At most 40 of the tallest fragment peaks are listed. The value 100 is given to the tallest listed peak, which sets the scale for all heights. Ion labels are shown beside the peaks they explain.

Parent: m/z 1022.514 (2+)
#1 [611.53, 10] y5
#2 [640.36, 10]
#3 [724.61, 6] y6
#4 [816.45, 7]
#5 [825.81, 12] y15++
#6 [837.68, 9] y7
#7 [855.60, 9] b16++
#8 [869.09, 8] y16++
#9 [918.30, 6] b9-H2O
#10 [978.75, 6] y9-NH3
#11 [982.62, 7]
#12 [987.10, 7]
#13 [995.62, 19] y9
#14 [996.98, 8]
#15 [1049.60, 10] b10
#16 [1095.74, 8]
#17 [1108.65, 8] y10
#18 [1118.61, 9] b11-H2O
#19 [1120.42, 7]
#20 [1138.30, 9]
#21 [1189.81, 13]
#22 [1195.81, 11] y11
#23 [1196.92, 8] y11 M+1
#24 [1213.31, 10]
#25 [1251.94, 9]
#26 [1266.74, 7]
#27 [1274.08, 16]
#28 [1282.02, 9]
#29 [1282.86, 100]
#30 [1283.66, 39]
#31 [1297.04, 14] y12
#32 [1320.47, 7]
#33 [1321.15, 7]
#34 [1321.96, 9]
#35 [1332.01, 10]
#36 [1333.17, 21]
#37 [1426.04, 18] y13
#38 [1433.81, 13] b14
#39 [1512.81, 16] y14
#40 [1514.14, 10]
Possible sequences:
1. SGYSHSETSLSAIIYLSTK	99%
Mods: none
Elemental formula: C90H142N22O32
Precursor neutral mass: 2043.013 Da
Stretches of unproven order: S1-Y3, S11-A12, Y15-L16, S17-K19

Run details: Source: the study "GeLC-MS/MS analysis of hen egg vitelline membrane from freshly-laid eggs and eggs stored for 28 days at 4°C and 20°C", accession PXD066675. Sampled organism(s): Gallus gallus. Proteins were proteolysed with trypsin. The experiment used LTQ Orbitrap Velos as its mass spectrometer. Fragment masses are of low resolution, good to about 0.5 m/z.